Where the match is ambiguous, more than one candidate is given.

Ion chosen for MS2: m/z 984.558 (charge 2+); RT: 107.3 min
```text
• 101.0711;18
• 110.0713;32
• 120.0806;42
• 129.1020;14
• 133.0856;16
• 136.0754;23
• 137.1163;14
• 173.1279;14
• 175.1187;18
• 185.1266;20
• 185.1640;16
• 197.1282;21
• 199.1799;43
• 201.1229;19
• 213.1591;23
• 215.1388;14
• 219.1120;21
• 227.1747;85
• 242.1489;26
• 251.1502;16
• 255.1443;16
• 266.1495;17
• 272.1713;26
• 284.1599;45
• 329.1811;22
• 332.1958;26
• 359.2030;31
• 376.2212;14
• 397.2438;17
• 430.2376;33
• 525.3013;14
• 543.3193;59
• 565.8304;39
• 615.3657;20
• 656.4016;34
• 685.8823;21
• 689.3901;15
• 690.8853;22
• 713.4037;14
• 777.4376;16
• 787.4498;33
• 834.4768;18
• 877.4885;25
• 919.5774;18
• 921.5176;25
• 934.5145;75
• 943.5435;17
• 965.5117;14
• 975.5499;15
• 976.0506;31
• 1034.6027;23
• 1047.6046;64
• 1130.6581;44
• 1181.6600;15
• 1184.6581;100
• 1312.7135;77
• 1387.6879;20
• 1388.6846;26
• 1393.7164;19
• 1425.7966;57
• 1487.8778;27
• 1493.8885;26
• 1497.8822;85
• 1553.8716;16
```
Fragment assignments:
175.12 y1
272.17 y2
359.20 y3
430.24 y4
787.45 y7
934.51 y8
1047.60 y9
1184.66 y10
1553.87 y13
777.44 y13++
877.49 y15++
215.14 b2
543.32 b5
656.40 b6
921.52 b8
1034.60 b9
1181.66 b10
1312.71 b11
1425.80 b12
713.40 b12++
255.14 y2-NH3
197.13 b2-H2O
284.16 b3-H2O
397.24 b4-H2O
525.30 b5-H2O
975.55 prec-H2O++
976.05 prec-NH3++
173.13 int. SL-CO
185.13 int. LA
199.18 int. IL-CO
201.12 int. SL
227.17 int. IL
242.15 int. LQ
251.15 int. HL
329.18 int. SLQ
101.07 imm(Q)
110.07 imm(H)
120.08 imm(F)
Candidate: LTSLQLQHLFMILASPR
ID confidence: 99%
Modified residues: none
Calculated monoisotopic mass: 1967.1026 Da
Matched intensity: 67%
Bonds covered: 14 of 16
Source protein: CDK5 regulatory subunit-associated protein 3 (CDK5RAP3, Q96JB5)
Protein positions: 412-428
Organism: Homo sapiens
Observed mass: 1967.101 Da
Order taken from the database: L1-T2, S3-L4

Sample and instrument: The sample was taken from Homo sapiens. Recorded for this sample: material: cultured cells; method: SILAC triplex (light, medium, heavy), Q Exactive HCD DDA; mixed cell types: embryonic stem cells, embryonic stem cell-derived MSC, bone marrow-derived MSC; extract: nuclear protein fraction; fraction: 12. Digestion: trypsin. Dissociation method: HCD.